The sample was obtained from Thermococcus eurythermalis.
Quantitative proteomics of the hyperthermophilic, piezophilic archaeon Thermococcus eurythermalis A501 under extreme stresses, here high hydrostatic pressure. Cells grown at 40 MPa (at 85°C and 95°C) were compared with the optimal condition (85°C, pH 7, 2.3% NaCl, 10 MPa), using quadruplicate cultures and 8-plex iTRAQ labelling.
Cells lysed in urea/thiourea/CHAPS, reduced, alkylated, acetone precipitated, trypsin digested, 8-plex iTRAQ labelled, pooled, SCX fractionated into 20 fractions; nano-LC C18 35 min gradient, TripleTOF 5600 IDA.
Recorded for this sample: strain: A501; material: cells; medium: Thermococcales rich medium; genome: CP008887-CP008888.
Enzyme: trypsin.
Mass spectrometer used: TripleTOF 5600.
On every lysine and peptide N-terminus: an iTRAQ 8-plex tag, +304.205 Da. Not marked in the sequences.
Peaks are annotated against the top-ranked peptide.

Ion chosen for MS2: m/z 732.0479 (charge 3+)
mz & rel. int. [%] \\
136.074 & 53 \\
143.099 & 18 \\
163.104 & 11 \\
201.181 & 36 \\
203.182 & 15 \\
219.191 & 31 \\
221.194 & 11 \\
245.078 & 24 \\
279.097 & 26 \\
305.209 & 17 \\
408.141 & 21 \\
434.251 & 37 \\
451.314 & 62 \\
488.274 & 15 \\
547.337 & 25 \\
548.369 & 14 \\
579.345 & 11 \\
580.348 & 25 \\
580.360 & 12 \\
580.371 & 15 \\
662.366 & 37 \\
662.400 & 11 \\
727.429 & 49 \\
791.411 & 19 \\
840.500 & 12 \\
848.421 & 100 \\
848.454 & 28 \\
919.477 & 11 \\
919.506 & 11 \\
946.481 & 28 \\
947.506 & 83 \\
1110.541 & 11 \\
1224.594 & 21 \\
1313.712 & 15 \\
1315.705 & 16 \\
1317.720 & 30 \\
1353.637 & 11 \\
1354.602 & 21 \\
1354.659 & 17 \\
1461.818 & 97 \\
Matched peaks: b5 (848.421) | b6 (947.506) | y1 (451.314) | Y immonium (136.074) | y3 (727.429) | b3 (662.366) | b1 (434.251) | internal YD (279.097) | b2 (547.337) | internal DE (245.078) | internal YDE (408.141) | b4 (791.411) | cleaved tag (305.209) | y4 (840.500) | y2 (580.360) | b7 (1110.541) | a6 (919.506)
Peptide call: EIDEGVYDELFEK (prob. 99%)
PTMs: only the fixed ones | Molecular formula: C85[13C]14H152N20[15N]2O33 | Theoretical neutral mass: 2193.1303 Da | Mass error: -3.8 ppm | Share of listed intensity explained: 54% | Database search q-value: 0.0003 | From protein: Large ribosomal subunit protein uL11 (rpl11, A0A097QTQ6) | Position in protein: 148-160 | Species: Thermococcus eurythermalis | Neutral mass: 2193.122 Da | Residues the ladder does not order: D8-E9